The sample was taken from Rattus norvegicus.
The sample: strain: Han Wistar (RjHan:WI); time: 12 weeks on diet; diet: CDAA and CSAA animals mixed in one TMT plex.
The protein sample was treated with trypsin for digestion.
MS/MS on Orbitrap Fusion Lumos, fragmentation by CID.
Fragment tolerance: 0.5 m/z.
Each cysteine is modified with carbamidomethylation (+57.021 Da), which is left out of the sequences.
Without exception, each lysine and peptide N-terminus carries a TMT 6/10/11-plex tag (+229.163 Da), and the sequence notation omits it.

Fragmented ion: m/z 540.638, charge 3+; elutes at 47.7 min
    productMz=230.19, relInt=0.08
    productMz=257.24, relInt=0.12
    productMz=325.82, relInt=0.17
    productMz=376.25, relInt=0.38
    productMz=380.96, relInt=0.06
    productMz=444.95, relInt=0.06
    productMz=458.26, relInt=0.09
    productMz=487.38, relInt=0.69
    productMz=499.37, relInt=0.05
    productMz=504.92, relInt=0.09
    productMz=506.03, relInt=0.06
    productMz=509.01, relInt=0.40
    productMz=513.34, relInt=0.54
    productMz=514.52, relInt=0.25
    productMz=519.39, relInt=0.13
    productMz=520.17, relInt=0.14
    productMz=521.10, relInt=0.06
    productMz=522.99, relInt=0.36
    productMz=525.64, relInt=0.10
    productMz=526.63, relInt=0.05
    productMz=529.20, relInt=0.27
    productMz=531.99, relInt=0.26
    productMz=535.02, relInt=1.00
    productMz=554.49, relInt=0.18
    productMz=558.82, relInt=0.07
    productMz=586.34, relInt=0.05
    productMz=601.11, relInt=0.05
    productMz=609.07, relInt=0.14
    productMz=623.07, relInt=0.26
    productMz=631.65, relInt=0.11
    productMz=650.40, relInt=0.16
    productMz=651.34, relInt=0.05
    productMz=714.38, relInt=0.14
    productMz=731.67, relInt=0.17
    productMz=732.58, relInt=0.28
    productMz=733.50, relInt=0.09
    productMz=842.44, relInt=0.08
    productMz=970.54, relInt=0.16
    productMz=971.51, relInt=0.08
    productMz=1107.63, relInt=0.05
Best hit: EVAGQQQHHK (prob. 99%)
PTMs: only the fixed ones
Chemical formula: C64[13C]8H116N20[15N]2O20
Theoretical neutral mass: 1618.8945 Da
Backbone bonds with an ion: 9 of 9
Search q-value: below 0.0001
Precursor neutral mass: 1618.892 Da
Order not shown by the fragments: none
Explained peaks: parent-H2O 3+ (535.02), y2 (513.34), y1 (376.25), b3 (529.20), b9 2+ or y9-NH3 2+ (623.07), y2 13C (514.52), b8 2+ (554.49), y3 2+ (325.82), y3 (650.40), b7 (970.54), b5 (714.38), y2 2+ (257.24), y9 2+ (631.65), b2 (458.26), b6 (842.44), b7 13C (971.51), y3 13C (651.34), b4 (586.34), b8 (1107.63)